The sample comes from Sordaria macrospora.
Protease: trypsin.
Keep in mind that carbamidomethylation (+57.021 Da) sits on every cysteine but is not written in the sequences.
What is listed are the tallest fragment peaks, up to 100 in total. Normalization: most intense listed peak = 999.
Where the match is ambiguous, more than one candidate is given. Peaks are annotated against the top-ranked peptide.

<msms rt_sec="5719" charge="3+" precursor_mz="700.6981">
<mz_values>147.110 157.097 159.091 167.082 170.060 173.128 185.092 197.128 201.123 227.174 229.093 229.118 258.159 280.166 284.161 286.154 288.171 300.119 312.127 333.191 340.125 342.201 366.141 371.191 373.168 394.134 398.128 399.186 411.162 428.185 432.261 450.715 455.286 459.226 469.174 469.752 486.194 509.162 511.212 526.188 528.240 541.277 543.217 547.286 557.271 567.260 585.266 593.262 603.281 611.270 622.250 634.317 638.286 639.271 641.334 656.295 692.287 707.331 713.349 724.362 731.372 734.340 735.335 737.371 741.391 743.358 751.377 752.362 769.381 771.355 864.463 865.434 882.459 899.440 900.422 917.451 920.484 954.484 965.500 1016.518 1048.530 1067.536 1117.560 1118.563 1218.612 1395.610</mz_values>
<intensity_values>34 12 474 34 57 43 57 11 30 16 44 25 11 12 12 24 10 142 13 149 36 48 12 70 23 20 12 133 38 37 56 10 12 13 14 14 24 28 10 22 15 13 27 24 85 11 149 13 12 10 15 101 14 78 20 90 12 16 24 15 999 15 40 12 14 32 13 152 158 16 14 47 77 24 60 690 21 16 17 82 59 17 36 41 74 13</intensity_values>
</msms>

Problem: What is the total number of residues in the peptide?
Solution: Peptide length = 19 residues.

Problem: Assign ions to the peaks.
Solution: 147.110 -> y1; 333.191 -> y2; 432.261 -> y3; 547.286 -> y4; 634.317 -> y5; 731.372 -> y6; 917.451 -> y7; 459.226 -> y7^2; 1016.518 -> y8; 1117.560 -> y9; 1218.612 -> y10; 428.185 -> b5; 543.217 -> b6; 656.295 -> b7; 769.381 -> b8; 882.459 -> b9; 713.349 -> y6-H2O; 899.440 -> y7-H2O; 900.422 -> y7-NH3; 450.715 -> y7-NH3^2; 920.484 -> y16-H2O^2; 340.125 -> b4-NH3; 411.162 -> b5-NH3; 526.188 -> b6-NH3; 638.286 -> b7-H2O; 639.271 -> b7-NH3; 751.377 -> b8-H2O; 752.362 -> b8-NH3; 864.463 -> b9-H2O; 865.434 -> b9-NH3; 965.500 -> b10-H2O; 1067.536 -> b11-NH3; 741.391 -> a8; 157.097 -> internal PS-CO; 167.082 -> internal PS-H2O; 173.128 -> internal TV-CO; 185.092 -> internal PS; 201.123 -> internal TV; 227.174 -> internal IL; 229.093 -> internal NN; 229.118 -> internal DI; 258.159 -> internal VW-CO; 286.154 -> internal VW; 300.119 -> internal PSD; 342.201 -> internal DIL; 399.186 -> internal PSDV; 455.286 -> internal DILL; 486.194 -> internal WPSD; 585.266 -> internal PSDVW; 159.091 -> imm. W; 1118.563 -> y9 13C

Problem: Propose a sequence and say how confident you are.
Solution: GANNADILLTTVWPSDVWK
Probability correct: 0.99
Competing matches: nothing close

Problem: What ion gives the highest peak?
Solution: The ion observed at m/z 731.372 is y6. It represents the last 6 residues (PSDVWK), charge 1+.